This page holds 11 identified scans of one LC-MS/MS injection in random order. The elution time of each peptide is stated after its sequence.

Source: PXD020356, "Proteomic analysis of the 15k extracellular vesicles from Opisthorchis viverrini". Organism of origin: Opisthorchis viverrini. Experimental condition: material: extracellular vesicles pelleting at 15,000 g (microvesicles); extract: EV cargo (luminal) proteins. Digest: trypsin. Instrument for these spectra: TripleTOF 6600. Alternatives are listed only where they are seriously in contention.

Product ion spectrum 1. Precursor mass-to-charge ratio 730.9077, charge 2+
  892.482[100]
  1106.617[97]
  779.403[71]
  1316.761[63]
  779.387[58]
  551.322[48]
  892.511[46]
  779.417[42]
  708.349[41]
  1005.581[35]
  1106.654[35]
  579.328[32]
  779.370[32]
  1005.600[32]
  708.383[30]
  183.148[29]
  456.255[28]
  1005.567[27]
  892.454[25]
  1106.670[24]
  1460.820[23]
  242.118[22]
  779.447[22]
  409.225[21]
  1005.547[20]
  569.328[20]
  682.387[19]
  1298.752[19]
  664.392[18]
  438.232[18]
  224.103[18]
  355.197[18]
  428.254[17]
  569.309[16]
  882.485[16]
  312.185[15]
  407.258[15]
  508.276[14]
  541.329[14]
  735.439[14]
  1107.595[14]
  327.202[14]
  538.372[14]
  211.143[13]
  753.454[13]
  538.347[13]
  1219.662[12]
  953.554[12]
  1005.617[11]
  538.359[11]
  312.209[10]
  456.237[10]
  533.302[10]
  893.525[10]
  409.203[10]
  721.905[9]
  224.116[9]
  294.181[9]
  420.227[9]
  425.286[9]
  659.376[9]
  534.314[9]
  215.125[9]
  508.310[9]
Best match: GSPITLIAEAVFSR, almost certain
Explained peaks:
m/z 892.482: y8
m/z 1106.617: y10
m/z 779.403: y7
m/z 1316.761: y12
m/z 551.322: b6-H2O
m/z 579.328: y5
m/z 183.148: internal PI-CO
m/z 1005.567: y9
m/z 242.118: b3
m/z 409.225: y3
m/z 569.328: b6
m/z 1298.752: y12-H2O
m/z 664.392: b7-H2O
m/z 438.232: b5-H2O
m/z 224.103: b3-H2O
m/z 355.197: b4
m/z 882.485: b9
m/z 541.329: a6
m/z 735.439: b8-H2O
m/z 327.202: a4
m/z 211.143: internal PI
m/z 753.454: b8
m/z 538.359: internal PITLI
m/z 456.237: b5
m/z 721.905: prec-H2O 2+
RT: 42.4 min

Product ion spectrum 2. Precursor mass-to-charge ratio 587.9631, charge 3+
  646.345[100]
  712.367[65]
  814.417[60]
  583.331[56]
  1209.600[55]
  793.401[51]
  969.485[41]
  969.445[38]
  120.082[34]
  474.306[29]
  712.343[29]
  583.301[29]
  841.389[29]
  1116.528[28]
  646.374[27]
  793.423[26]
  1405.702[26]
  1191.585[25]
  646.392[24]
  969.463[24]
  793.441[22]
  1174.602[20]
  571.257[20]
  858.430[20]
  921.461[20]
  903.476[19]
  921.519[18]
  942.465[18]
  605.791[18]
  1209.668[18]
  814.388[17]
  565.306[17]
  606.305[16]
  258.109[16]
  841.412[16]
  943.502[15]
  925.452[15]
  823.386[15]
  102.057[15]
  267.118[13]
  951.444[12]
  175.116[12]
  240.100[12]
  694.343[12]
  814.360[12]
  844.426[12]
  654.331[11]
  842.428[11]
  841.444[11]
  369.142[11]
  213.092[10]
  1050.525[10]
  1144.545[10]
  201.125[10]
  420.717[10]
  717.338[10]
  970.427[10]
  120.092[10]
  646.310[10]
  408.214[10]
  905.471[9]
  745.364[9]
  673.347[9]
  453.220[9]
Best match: ERTPVEEQFGDSLVR, almost certain
Explained peaks:
m/z 646.345: y6
m/z 712.367: b6
m/z 583.331: b5
m/z 120.082: imm. F
m/z 474.306: y4
m/z 1116.528: b9
m/z 793.423: y7
m/z 969.463: b8
m/z 921.461: y8
m/z 903.476: y8-H2O
m/z 565.306: b5-H2O
m/z 841.412: b7
m/z 823.386: b7-H2O
m/z 951.444: b8-H2O
m/z 175.116: y1
m/z 694.343: b6-H2O
m/z 1050.525: y9
RT: 23.8 min

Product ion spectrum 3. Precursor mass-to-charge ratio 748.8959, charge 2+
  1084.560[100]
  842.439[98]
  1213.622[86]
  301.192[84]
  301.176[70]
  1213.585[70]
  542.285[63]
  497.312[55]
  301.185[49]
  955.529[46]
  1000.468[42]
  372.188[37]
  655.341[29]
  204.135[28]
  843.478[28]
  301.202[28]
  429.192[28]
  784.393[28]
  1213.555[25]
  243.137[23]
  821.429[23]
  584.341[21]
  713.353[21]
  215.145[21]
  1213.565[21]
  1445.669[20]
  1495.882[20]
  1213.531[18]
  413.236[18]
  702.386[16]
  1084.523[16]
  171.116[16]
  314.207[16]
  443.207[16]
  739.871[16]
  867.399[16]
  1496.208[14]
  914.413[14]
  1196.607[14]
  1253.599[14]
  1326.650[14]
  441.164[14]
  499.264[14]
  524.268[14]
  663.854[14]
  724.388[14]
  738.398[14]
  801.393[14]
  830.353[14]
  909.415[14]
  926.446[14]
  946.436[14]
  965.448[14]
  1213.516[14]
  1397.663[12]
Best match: VAIEEIEESPVPGK, almost certain
Explained peaks:
m/z 1084.560: y10
m/z 842.439: y8
m/z 1213.585: y11
m/z 542.285: b5
m/z 497.312: y5
m/z 301.185: y3
m/z 1000.468: b9
m/z 655.341: y12-NH3 2+
m/z 204.135: y2
m/z 784.393: b7
m/z 243.137: internal IE
m/z 584.341: y6
m/z 413.236: b4
m/z 1196.607: b11
m/z 524.268: b5-H2O
m/z 663.854: y12 2+
RT: 23.9 min

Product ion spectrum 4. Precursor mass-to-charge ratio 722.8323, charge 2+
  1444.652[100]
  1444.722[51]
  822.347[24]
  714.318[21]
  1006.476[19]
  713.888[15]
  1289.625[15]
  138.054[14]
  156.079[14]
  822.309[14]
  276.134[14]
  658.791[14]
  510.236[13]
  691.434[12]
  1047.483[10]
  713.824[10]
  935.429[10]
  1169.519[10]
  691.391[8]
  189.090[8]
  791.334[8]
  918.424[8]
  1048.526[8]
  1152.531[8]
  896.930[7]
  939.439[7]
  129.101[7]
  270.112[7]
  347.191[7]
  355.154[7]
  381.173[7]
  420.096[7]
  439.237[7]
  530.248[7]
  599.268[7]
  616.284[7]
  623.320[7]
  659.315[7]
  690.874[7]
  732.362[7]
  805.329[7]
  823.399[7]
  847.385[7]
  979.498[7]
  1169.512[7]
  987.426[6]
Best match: GAFYALHSAEQNH, almost certain
Explained peaks:
m/z 1444.652: prec
m/z 822.347: y7
m/z 714.318: prec-NH3 2+
m/z 1006.476: y9
m/z 156.079: y1
m/z 276.134: b3
m/z 510.236: b5
m/z 1047.483: b10
m/z 713.824: prec-H2O 2+
m/z 935.429: y8
m/z 1169.519: y10
m/z 918.424: y8-NH3
m/z 623.320: b6
m/z 805.329: y7-NH3
RT: 19.3 min

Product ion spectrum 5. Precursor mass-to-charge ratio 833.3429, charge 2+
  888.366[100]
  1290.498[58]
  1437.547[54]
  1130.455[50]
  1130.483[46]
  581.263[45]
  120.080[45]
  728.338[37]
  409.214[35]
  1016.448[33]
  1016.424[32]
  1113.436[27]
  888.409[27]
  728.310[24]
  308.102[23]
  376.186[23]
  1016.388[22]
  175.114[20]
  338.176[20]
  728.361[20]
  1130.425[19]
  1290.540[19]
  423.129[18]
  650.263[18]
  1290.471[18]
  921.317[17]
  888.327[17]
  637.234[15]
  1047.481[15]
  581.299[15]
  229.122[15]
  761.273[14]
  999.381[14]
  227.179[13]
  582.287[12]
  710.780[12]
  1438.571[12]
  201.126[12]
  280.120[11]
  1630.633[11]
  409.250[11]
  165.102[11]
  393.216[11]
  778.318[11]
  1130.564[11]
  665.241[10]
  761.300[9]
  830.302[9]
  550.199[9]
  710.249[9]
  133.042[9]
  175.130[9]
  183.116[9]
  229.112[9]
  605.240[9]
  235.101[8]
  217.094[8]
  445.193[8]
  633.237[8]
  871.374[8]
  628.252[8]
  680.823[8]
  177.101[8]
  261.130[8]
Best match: IDFC[+57.0215]NQC[+57.0215]FGDAYR, almost certain
Explained peaks:
m/z 888.366: y7
m/z 1290.498: y10
m/z 1437.547: y11
m/z 1130.455: y9
m/z 581.263: y5
m/z 120.080: imm. F
m/z 728.338: y6
m/z 409.214: y3
m/z 1016.424: y8
m/z 1113.436: y9-NH3
m/z 376.186: b3
m/z 338.176: y2
m/z 650.263: b5
m/z 921.317: b7-NH3
m/z 637.234: y10-NH3 2+
m/z 229.122: b2
m/z 999.381: y8-NH3
m/z 710.780: y11-NH3 2+
m/z 201.126: a2
m/z 778.318: b6
m/z 761.300: b6-NH3
m/z 133.042: imm. C(cam)
m/z 633.237: b5-NH3
RT: 25.5 min

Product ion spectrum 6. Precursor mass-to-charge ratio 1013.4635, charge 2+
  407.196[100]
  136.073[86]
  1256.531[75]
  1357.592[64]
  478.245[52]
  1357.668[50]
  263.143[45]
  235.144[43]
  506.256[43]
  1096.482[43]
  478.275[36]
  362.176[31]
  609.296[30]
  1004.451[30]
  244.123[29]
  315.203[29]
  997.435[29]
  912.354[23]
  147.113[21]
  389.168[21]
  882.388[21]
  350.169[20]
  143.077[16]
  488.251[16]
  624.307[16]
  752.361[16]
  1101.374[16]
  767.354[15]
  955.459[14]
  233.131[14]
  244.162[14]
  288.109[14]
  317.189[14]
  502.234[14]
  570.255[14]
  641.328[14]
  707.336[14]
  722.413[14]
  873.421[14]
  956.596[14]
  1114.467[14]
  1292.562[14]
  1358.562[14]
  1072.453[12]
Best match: VYSGVYTC[+57.0215]VC[+57.0215]DLMYAPK, almost certain
Explained peaks:
m/z 407.196: b4
m/z 136.073: imm. Y
m/z 1256.531: y10
m/z 1357.592: y11
m/z 263.143: b2
m/z 235.144: a2
m/z 506.256: b5
m/z 478.275: y4
m/z 609.296: y5
m/z 1004.451: prec-H2O 2+
m/z 315.203: y3
m/z 997.435: y8
m/z 147.113: y1
m/z 882.388: y15 2+
m/z 350.169: b3
m/z 488.251: b5-H2O
m/z 752.361: b7-H2O
m/z 244.162: y2
RT: 32.4 min

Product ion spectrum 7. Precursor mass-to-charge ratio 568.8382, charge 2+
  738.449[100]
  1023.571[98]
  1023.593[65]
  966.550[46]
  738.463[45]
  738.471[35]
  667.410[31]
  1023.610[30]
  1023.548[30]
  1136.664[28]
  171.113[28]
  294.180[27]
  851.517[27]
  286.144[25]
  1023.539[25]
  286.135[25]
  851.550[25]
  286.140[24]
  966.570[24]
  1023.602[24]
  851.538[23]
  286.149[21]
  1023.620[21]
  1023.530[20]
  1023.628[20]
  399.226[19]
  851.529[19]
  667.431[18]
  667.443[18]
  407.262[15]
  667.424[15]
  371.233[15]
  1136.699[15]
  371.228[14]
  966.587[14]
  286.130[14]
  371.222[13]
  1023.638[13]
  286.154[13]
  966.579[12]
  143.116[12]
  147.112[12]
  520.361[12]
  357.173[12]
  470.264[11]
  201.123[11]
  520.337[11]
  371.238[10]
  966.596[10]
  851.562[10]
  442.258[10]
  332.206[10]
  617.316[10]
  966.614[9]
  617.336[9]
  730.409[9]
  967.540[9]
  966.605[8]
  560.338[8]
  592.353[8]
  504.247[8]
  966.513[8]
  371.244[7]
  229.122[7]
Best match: IGDIAFLLFK, almost certain
Explained peaks:
m/z 738.449: y6
m/z 1023.593: y9
m/z 1136.664: prec
m/z 171.113: b2
m/z 294.180: y2
m/z 286.140: b3
m/z 966.570: y8
m/z 851.538: y7
m/z 399.226: b4
m/z 407.262: y3
m/z 667.424: y5
m/z 371.228: a4
m/z 143.116: a2
m/z 147.112: y1
m/z 470.264: b5
m/z 617.336: b6
m/z 730.409: b7
RT: 38.7 min

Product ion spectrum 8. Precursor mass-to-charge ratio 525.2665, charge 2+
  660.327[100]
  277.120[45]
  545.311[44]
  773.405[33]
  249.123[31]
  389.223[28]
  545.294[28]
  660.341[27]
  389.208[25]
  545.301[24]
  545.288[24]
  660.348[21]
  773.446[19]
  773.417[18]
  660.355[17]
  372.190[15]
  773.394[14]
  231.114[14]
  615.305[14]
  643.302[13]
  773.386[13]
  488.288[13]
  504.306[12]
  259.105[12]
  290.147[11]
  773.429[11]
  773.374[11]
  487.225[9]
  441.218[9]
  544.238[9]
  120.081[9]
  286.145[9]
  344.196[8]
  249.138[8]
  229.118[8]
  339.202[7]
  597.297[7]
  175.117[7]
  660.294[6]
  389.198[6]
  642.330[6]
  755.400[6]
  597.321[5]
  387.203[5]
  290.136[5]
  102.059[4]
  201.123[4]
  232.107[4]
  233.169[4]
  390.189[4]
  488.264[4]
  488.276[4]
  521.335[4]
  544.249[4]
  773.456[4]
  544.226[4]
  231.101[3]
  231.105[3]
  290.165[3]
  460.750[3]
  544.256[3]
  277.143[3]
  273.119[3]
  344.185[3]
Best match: EFIDGVVDR, almost certain
Explained peaks:
m/z 660.327: y6
m/z 277.120: b2
m/z 249.123: a2
m/z 389.208: y3
m/z 545.301: y5
m/z 773.417: y7
m/z 372.190: b3-H2O
m/z 643.302: b6-H2O
m/z 488.288: y4
m/z 259.105: b2-H2O
m/z 290.147: y2
m/z 487.225: b4-H2O
m/z 544.238: b5-H2O
m/z 120.081: imm. F
m/z 229.118: internal ID
m/z 175.117: y1
m/z 642.330: y6-H2O
m/z 755.400: y7-H2O
m/z 201.123: internal ID-CO
m/z 460.750: y8 2+
m/z 273.119: y2-NH3
RT: 23.5 min

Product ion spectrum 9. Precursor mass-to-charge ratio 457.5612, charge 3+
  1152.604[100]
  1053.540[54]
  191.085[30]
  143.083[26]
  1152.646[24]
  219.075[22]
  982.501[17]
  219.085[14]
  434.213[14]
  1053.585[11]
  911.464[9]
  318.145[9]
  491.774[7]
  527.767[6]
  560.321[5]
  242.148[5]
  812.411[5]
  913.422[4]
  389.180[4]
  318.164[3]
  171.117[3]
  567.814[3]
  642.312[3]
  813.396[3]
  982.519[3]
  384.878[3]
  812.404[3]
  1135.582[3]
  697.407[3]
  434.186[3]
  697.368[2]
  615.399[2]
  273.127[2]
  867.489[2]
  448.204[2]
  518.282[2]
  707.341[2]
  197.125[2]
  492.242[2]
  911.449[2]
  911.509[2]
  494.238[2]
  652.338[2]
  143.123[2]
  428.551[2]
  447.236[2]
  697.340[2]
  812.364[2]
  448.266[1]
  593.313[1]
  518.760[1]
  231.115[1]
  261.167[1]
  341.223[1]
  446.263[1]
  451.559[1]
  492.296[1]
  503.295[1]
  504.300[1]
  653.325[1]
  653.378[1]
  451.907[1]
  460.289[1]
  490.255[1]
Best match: SMVAAVDHNLTGR, highly likely
Explained peaks:
m/z 1152.604: y11
m/z 1053.540: y10
m/z 191.085: a2
m/z 219.075: b2
m/z 982.501: y9
m/z 911.464: y8
m/z 318.145: b3
m/z 560.321: y5
m/z 242.148: internal VAA
m/z 389.180: b4
m/z 812.404: y7
m/z 1135.582: y11-NH3
m/z 697.368: y6
m/z 428.551: y12 3+
m/z 447.236: y8-H2O 2+
m/z 518.760: y10-NH3 2+
m/z 231.115: internal MV
m/z 446.263: y4
m/z 451.559: prec-H2O 3+
RT: 21.4 min

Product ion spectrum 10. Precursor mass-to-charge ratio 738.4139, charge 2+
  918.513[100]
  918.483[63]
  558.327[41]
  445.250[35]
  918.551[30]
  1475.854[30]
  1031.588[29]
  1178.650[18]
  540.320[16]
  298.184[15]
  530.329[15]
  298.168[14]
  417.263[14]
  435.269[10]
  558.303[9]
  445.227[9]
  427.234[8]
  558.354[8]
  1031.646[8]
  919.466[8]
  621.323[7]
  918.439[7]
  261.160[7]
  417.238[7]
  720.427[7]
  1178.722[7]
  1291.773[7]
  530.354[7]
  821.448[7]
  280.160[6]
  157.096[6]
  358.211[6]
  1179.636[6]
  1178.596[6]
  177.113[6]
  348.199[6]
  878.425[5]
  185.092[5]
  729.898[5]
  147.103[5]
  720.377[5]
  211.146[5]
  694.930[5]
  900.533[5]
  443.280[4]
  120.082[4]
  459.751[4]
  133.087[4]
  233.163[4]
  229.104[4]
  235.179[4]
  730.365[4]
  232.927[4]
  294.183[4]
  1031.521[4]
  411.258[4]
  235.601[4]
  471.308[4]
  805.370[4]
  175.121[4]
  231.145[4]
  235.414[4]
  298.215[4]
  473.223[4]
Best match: SPLFIPTVADIFR, almost certain
Explained peaks:
m/z 918.513: y8
m/z 558.327: b5
m/z 445.250: b4
m/z 1031.588: y9
m/z 1178.650: y10
m/z 540.320: b5-H2O
m/z 530.329: a5
m/z 435.269: y3
m/z 427.234: b4-H2O
m/z 621.323: y5
m/z 261.160: internal LF
m/z 821.448: y7
m/z 280.160: b3-H2O
m/z 157.096: a2
m/z 358.211: internal PLF
m/z 185.092: b2
m/z 729.898: prec-NH3 2+
m/z 120.082: imm. F
m/z 459.751: y8 2+
m/z 233.163: internal LF-CO
m/z 411.258: internal IPTV
m/z 175.121: y1
RT: 40.5 min

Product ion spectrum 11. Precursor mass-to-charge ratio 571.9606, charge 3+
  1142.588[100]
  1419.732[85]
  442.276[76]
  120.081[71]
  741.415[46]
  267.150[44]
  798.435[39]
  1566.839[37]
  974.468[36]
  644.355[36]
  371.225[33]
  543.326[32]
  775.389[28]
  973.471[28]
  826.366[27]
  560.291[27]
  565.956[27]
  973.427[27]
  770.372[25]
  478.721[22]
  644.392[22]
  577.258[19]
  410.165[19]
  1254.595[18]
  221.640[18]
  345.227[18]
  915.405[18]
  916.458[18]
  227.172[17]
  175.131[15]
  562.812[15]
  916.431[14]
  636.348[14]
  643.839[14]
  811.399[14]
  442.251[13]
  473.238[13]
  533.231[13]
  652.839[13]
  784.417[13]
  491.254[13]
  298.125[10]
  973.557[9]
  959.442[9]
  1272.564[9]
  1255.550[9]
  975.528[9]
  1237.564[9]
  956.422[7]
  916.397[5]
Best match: FFDLHANAGPTTPGIR, almost certain
Explained peaks:
m/z 1419.732: y14
m/z 442.276: y4
m/z 120.081: imm. F
m/z 741.415: y7
m/z 267.150: a2
m/z 798.435: y8
m/z 644.355: y13-NH3 2+
m/z 543.326: y5
m/z 775.389: y15-NH3 2+
m/z 973.471: b9
m/z 565.956: prec-H2O 3+
m/z 770.372: b15 2+
m/z 478.721: b9-NH3 2+
m/z 410.165: b3
m/z 1254.595: b12-H2O
m/z 221.640: y4 2+
m/z 345.227: y3
m/z 916.431: b8
m/z 643.839: y13-H2O 2+
m/z 1255.550: b12-NH3
m/z 956.422: b9-NH3
RT: 25.3 min